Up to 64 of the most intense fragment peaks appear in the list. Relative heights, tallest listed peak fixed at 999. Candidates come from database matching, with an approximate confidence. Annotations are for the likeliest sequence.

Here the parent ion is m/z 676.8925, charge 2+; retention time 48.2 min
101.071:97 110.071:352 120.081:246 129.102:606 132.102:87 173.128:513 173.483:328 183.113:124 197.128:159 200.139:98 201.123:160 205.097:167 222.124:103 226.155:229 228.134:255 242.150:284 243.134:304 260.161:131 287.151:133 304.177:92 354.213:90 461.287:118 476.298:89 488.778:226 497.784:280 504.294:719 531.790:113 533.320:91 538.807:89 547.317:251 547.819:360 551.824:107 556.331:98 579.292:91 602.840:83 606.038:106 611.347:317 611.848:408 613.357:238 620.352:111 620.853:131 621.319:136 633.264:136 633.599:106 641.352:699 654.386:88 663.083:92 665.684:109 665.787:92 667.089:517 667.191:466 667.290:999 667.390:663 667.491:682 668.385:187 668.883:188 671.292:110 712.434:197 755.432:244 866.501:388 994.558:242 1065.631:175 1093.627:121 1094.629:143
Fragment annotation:
101.071  Imm-Q
110.071  Imm-H
120.081  Imm-F
132.102  y1
173.128  a2
183.113  b2-H2O
201.123  b2
242.150  y2-H2O
243.134  y2-NH3
260.161  y2
354.213  int PKQ
476.298  a4
488.778  b8-H2O++
497.784  b8++
504.294  b4
538.807  b9-NH3++
547.317  b9++
611.347  b10++
611.848  b10++ M+1
613.357  a5
641.352  b5
668.385  p-NH3++
668.883  p-NH3++ M+1
712.434  y6
866.501  b7
994.558  b8
1065.631  a9
1093.627  b9
1094.629  b9 M+1
Top candidate: SLFRHPKQVQL
Reliability: very strong, 99%
Modified residues: none
Elemental formula: C62H101N19O15
Intensity explained: 48%
Bond coverage: 7 of 10
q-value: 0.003
Source protein: tRNA-uridine aminocarboxypropyltransferase 2 (DTWD2, Q8NBA8)

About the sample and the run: The sample originates from Homo sapiens. Recorded for this sample: run type: fraction series; strain: SK-N-MC expressing HLA-A*02:01; material: cells; health: Ewing sarcoma; treatment: interferon gamma; dose: 100 IU/mL; time: 24 h; extract: HLA class I peptides (bb7.2 immunoprecipitation); fraction: 10. Prep note: protease digestion skipped. The instrument in this experiment was Orbitrap Fusion; ions were fragmented by HCD.